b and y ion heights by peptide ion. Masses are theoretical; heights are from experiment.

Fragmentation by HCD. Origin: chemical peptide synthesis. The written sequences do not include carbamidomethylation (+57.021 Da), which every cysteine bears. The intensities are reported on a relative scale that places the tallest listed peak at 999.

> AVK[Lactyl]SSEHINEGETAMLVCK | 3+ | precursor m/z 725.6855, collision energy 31
147.113	539	y1
171.113	999	b2
371.229	282	b3
406.212	53	y3
650.336	293	y5
811.394	160	b7
815.882	222	y14++
924.479	576	b8
934.957	152	b17++
951.464	119	y8
1008.485	32	y9
1038.521	62	b9
1167.564	68	b10

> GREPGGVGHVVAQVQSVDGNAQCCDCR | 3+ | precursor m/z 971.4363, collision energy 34
175.119	237	y1
335.150	477	y2
424.212	914	b9++
473.746	999	b10++
523.281	528	b11++
558.799	411	b12++
622.828	734	b13++
672.363	374	b14++
710.358	357	b8
736.392	193	b15++
770.238	219	y5
847.417	441	b9
946.485	194	b10
972.488	548	b20++
1140.398	396	y9
1255.425	407	y10
1441.525	267	y12

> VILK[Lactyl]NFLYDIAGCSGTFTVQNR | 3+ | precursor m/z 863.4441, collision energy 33
175.119	351	y1
213.160	322	b2
289.162	201	y2
326.244	63	b3
394.239	51	b6++
417.220	562	y3
450.781	44	b7++
505.257	23	y9++
516.289	452	y4
526.360	185	b4
532.313	40	b8++
589.826	65	b9++
617.337	728	y5
640.403	162	b5
646.368	29	b10++
681.887	33	b11++
764.405	716	y6
787.471	472	b6
865.453	383	y7
900.555	390	b7
922.474	999	y8
1009.506	927	y9
1063.619	107	b8
1178.646	628	b9
1226.558	329	y11
1291.730	48	b10

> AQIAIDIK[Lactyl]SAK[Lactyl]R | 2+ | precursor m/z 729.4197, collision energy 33
175.119	376	y1
200.103	999	b2
313.187	422	b3
375.235	73	y2
384.224	245	b4
423.756	24	y6++
446.272	61	y3
497.308	26	b5
533.304	255	y4
612.335	31	b6
733.420	355	y5
846.504	444	y6
961.531	945	y7
1074.615	603	y8
1145.652	844	y9
1258.737	501	y10

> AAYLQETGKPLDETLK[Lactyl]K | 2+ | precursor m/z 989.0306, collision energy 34
147.113	210	y1
306.145	999	b3
347.229	749	y2
419.229	249	b4
460.313	149	y3
690.403	106	y5
805.430	107	y6
1015.567	719	y8
1200.683	145	y10
1301.731	292	y11
1430.774	129	y12

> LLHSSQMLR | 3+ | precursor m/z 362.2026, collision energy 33
175.119	999	y1
288.203	555	y2
364.234	232	b3
419.243	615	y3
429.716	114	y7++
547.302	78	y4
634.334	128	y5
721.366	488	y6

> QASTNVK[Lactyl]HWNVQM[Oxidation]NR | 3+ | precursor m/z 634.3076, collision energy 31
175.119	442	y1
200.103	631	b2
282.632	9	y4++
287.135	84	b3
289.162	184	y2
332.166	129	y5++
389.187	117	y6++
401.209	58	b7++
436.197	316	y3
550.756	962	y8++
562.778	8	b9++
564.256	858	y4
601.294	356	b6
650.814	535	y9++
663.324	476	y5
700.349	575	y10++
733.363	42	b12++
757.370	487	y11++
777.367	850	y6
801.410	120	b7
807.894	175	y12++
851.410	999	y13++
863.902	14	b14++
886.928	207	y14++
938.469	14	b8
963.447	786	y7
1100.505	486	y8
1300.621	124	y9

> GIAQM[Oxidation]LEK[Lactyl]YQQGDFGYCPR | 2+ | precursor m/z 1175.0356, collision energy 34
171.113	474	b2
175.119	999	y1
242.150	486	b3
272.172	920	y2

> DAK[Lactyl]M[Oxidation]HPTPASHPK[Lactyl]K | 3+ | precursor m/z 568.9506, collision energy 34
147.113	176	y1
187.071	148	b2
347.229	154	y2
387.187	243	b3
418.735	201	y7++
444.282	999	y3
517.785	152	y9++
668.373	227	y5
759.890	202	y12++
836.462	537	y7
1034.563	407	y9

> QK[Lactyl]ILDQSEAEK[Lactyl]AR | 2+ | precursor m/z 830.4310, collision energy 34
175.119	302	y1
246.156	55	y2
329.182	514	b2
442.266	239	b3
446.272	203	y3
575.315	89	y4
646.352	247	y5
775.394	176	y6
862.427	473	y7
990.485	574	y8
1105.512	895	y9
1218.596	999	y10
1331.680	845	y11

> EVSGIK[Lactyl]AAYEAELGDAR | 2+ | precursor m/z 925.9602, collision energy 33
175.119	246	y1
229.118	285	b2
246.156	691	y2
316.150	81	b3
361.183	25	y3
373.172	176	b4
418.204	124	y4
486.256	60	b5
531.289	177	y5
660.331	104	y6
686.372	25	b6
731.368	302	y7
860.411	284	y8
1023.474	574	y9
1094.511	800	y10
1165.548	999	y11
1365.664	725	y12
1478.749	42	y13
1535.770	95	y14
1622.802	80	y15